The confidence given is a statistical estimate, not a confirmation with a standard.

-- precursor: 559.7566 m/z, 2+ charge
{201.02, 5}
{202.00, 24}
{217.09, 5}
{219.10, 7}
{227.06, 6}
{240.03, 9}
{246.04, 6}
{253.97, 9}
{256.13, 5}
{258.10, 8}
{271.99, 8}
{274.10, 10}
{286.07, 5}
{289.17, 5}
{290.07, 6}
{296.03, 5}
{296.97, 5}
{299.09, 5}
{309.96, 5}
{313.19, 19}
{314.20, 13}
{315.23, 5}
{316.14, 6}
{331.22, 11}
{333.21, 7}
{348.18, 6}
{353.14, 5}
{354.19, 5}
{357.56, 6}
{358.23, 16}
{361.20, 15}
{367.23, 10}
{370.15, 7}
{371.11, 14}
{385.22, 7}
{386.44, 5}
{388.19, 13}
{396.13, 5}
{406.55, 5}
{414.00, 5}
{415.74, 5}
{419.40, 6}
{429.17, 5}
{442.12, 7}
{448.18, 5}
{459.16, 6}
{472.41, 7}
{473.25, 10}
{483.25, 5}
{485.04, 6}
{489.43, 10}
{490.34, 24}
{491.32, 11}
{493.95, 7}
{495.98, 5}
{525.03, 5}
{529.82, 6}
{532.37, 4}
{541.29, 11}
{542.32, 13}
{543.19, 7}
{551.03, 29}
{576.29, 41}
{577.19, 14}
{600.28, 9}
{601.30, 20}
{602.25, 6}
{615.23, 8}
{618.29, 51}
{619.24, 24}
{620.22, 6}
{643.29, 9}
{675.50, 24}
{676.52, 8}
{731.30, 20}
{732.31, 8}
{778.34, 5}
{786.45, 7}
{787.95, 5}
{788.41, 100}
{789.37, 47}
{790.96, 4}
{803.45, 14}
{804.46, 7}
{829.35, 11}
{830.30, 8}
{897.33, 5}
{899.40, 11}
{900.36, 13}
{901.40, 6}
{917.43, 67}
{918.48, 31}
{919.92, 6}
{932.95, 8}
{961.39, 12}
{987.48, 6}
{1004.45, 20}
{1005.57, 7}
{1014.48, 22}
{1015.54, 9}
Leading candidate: NSEGIQEADR
Assignment confidence: very strong, 99%
Modifications: none
Formula: C43H71N15O20
Calculated mass: 1117.5000 Da
Backbone bonds with an ion: 8 of 9
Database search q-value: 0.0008
Order not shown by the fragments: D9-R10
Peak assignments: b2+ (202.00), y2+ (290.07), b3-H2O+ (313.19), b3+ (331.22), y3+ (361.20), b4-H2O+ (370.15), b4-NH3+ (371.11), b4+ (388.19), y4-NH3+ or a5+ (473.25), b5-H2O+ (483.25), y4+ (490.34), parent-H2O++ (551.03), y5-H2O+ (600.28), y5-NH3+ or a6+ (601.30), y5+ (618.29), y5+ isotope (619.24), y6+ (731.30), y6+ isotope (732.31), y7+ (788.41), y7+ isotope (789.37), b8+ (829.35), y8-H2O+ (899.40), y8+ (917.43), y8+ isotope (918.48), y9-NH3+ (987.48), y9+ (1004.45), y9+ isotope (1005.57)

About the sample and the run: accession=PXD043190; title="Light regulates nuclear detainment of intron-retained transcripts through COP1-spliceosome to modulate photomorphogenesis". This one is from Arabidopsis thaliana. Conditions of this sample: genotype: DCS6 overexpression (YFP tag); treatment: immunoprecipitation bait DCS6 (YFP tag). Protease: trypsin. Mass spectrometer: Orbitrap Fusion. Fragmentation method: HCD. Fragment tolerance: 0.5 m/z.